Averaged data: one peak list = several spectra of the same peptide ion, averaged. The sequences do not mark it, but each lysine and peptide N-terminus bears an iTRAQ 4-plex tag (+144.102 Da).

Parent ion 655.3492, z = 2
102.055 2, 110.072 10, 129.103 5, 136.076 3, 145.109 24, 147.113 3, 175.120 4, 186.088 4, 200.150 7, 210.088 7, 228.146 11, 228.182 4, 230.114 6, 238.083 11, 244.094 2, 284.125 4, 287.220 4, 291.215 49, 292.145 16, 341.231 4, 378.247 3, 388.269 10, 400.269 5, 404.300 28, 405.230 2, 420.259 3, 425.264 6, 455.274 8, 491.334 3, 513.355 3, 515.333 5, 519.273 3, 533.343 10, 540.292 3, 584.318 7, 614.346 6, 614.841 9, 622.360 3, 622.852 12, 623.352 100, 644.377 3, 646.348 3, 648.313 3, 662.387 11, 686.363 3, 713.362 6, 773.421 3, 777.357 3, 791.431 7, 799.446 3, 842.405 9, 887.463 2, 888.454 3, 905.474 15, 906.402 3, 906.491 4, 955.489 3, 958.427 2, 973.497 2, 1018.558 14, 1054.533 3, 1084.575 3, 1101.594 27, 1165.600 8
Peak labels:
102.055  E immonium
145.109  tag ion
291.215  y1
292.145  b1
341.231  b2-CH4SO
404.300  y2
405.230  b2
455.274  b3-CH4SO
515.333  y3-H2O
519.273  b3
533.343  y3
584.318  b4-CH4SO
623.352  p-CH4SO^2
644.377  y4-H2O
646.348  p-H2O^2
648.313  b4
662.387  y4
713.362  b5-CH4SO
773.421  y5-H2O
777.357  b5
791.431  y5
842.405  b6-CH4SO
887.463  y6-H2O
888.454  y6-NH3
905.474  y6
906.402  b6
906.491  y6 13C
955.489  b7-CH4SO
1018.558  y7
Candidate: M[+15.9949]INEEELK 99%
Elemental formula: C50[13C]6H96N12[15N]2O19S
Calculated mass: 1308.6839 Da
Matched intensity: 63%
Bonds covered: 7 of 7
Protein match: ADP-ribosylation factor 1 (ARF1, Q7KQL3)
Residues: 110-117
Protein's organism: Plasmodium falciparum

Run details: Origin (species): Plasmodium falciparum. The peptide ions were fragmented by HCD.